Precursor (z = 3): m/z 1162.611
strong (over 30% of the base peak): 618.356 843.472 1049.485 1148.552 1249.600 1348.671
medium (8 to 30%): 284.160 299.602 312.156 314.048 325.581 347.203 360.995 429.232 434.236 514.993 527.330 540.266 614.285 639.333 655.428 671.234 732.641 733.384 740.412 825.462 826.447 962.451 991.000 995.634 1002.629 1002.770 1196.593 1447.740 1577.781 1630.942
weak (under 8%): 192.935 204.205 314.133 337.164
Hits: {"IQGIGAGFVPDVLDVSLLDEVVTVSNDDAISTAR": "90%"}
Calculated monoisotopic mass: 3484.7937 Da | Backbone bonds with an ion: 11 of 33 | Protein: cysteine synthase (cysK, Q8KEI9) | Protein positions: 220-253 | Neutral mass: 3484.811 Da | Residues whose order the peaks leave open: I1-V9, P10-E20, N26-D27, A29-I30, T32-R34
Annotation:
1049.485: y10
1249.600: y12
843.472: b9
1148.552: y11
1348.671: y13
618.356: y6
434.236: y4
540.266: internal PDVLD
962.451: y9
733.384: y7
1447.740: y14
639.333: internal PDVLDV
312.156: internal VPD
825.462: b9-H2O
347.203: y3
826.447: b9-NH3
429.232: internal SLLD

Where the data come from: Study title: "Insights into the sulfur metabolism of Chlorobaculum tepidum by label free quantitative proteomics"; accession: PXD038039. Organism: Chlorobaculum tepidum TLS. Experimental condition: material: whole cell lysate; time: 40 hours post incubation. Proteolytic enzyme: trypsin. The experiment used HCD for fragmentation.